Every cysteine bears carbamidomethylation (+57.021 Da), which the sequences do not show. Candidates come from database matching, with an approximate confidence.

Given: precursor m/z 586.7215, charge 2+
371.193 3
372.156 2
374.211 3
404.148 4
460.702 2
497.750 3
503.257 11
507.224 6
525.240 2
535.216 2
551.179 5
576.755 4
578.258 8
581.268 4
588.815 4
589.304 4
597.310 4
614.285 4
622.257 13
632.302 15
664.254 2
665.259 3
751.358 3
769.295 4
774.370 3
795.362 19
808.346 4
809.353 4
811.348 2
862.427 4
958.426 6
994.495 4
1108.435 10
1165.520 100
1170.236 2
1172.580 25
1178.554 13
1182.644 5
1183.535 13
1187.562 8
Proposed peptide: [Gln->pyro-Glu]-QYEM[Oxidation]GECTR
Assignment confidence: high, 90%
Error: +0.9 ppm; Intensity explained: 8%; Bond coverage: 2 of 8; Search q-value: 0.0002; Residues the ladder does not order: Q1-E3, G5-R9
Assigned peaks:
y5	622.26
y6	769.30
b3	404.15
b4	551.18

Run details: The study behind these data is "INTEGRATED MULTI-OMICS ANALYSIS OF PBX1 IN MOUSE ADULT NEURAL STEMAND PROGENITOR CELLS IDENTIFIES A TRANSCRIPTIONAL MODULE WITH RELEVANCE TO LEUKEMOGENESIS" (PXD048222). The specimen is from Mus musculus. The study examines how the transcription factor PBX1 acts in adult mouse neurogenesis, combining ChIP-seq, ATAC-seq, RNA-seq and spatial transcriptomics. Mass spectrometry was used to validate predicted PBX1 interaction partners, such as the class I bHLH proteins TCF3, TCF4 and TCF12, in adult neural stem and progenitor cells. Digestion protease: trypsin. The measurements were made on timsTOF Pro 2. Peaks come from MaxQuant's processed lists, in which most multiply charged fragments are given as 1+.